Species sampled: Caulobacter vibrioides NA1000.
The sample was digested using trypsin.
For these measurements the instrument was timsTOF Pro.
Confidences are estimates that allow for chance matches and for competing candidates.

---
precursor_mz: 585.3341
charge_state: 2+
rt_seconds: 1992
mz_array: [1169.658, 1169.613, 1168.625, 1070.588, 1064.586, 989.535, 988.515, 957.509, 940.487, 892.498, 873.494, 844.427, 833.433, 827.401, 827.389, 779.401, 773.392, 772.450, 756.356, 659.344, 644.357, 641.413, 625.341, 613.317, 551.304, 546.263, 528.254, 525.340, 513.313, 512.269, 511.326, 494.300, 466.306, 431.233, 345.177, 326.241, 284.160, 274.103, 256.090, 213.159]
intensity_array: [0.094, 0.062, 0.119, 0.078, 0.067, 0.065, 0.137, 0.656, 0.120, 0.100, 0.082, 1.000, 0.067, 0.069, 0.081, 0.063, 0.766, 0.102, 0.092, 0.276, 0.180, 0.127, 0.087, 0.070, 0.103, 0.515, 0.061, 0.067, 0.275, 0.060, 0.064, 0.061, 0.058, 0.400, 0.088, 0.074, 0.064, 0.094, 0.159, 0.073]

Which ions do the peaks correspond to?
| m/z | ion |
|---|---|
| 213.16 | b2 |
| 326.24 | b3 |
| 431.23 | y4 |
| 494.30 | b5-NH3 |
| 511.33 | b5 |
| 528.25 | y5-H2O |
| 546.26 | y5 |
| 659.34 | y6 |
| 756.36 | y7-NH3 |
| 773.39 | y7 |
| 827.40 | y8-NH3 |
| 844.43 | y8 |
| 940.49 | y9-NH3 |
| 957.51 | y9 |
| 1070.59 | y10 |
| 1169.66 | p |

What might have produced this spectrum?
VLLANLDGAQR
ID confidence: firm, 99%

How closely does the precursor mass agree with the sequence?
-2.4 ppm, based on a calculated m/z of 585.3355.

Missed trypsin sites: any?
No missed cleavages.

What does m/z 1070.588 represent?
For m/z 1070.588, the assignment is y10: the last 10 residues (LLANLDGAQR), charge 1+.

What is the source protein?
Tryptophan halogenase superfamily protein (CCNA_01831, A0A0H3C7I5), residues 297 to 307.